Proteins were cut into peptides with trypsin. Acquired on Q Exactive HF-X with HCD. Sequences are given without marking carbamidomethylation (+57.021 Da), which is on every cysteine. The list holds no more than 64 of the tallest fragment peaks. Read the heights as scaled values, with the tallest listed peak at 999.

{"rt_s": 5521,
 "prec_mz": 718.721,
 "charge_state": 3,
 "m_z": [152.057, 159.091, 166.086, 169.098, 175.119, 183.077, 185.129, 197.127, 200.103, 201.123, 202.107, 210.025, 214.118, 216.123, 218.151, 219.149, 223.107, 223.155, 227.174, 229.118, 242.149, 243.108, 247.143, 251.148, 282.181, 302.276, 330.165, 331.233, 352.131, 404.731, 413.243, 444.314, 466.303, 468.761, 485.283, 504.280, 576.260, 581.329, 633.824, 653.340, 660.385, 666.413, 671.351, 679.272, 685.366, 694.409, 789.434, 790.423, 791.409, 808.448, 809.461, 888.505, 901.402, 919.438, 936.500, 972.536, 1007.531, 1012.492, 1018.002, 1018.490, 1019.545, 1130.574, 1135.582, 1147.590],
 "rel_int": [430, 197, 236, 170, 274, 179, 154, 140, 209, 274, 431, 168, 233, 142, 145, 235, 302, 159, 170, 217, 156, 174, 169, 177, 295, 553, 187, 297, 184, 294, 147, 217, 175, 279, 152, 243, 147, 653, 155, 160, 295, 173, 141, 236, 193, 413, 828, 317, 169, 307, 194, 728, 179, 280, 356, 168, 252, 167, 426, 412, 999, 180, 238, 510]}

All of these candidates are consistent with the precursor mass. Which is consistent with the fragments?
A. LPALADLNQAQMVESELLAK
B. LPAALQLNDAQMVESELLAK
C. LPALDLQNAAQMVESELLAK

A
Count of matched b and y ions: 14 for A, 11 for B and 10 for C.

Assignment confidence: 98%
Fragment annotation:
m/z 201.123: y2-NH3
m/z 218.151: y2
m/z 282.181: b3
m/z 330.165: SEL internal
m/z 331.233: y3
m/z 444.314: y4
m/z 466.303: b5
m/z 581.329: b6
m/z 660.385: y6
m/z 666.413: a7
m/z 694.409: b7
m/z 789.434: y7
m/z 808.448: b8
m/z 888.505: y8
m/z 936.500: b9
m/z 1019.545: y9
m/z 1130.574: y10-NH3
m/z 1147.590: y10